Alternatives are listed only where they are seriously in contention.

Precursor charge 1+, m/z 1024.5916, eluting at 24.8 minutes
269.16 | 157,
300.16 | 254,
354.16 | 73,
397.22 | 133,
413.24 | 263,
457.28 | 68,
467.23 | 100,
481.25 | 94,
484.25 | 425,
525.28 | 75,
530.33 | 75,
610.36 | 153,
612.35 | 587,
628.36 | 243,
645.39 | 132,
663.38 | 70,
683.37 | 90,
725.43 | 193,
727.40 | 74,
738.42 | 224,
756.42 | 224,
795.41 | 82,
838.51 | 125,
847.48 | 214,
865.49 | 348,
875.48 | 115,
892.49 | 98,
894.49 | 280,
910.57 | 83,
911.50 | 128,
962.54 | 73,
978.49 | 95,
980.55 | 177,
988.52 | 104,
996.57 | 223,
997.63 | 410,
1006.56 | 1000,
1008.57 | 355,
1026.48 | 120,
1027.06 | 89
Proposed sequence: DALLKSQHI, 99%
Modified residues: none | Molecular formula: C45H77N13O14 | Calculated monoisotopic mass: 1023.5713 Da | Mass error: +12.7 ppm | Share of listed intensity explained: 56% | Bond coverage: 6 of 8 | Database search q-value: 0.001 | Residues whose order the peaks leave open: D1-A2, H8-I9
Annotated peaks:
* 269.16 = y2+
* 300.16 = b3+
* 397.22 = y3+
* 413.24 = b4+
* 457.28 = int. LKSQ
* 467.23 = y4-NH3+
* 481.25 = int. KSQH
* 484.25 = y4+
* 610.36 = b6-H2O+
* 612.35 = y5+
* 628.36 = b6+
* 725.43 = y6+
* 738.42 = b7-H2O+
* 756.42 = b7+
* 838.51 = y7+
* 875.48 = b8-H2O+
* 1006.56 = parent-H2O+

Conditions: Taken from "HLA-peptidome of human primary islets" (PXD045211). The sample was taken from Homo sapiens. Sample details: material: pancreatic islets; clinical group: non-diabetic donor; treatment: none (untreated); extract: HLA class I-bound peptides (W6/32 immunoprecipitation). The peptides were measured without protease digestion. Instrument of acquisition: timsTOF SCP.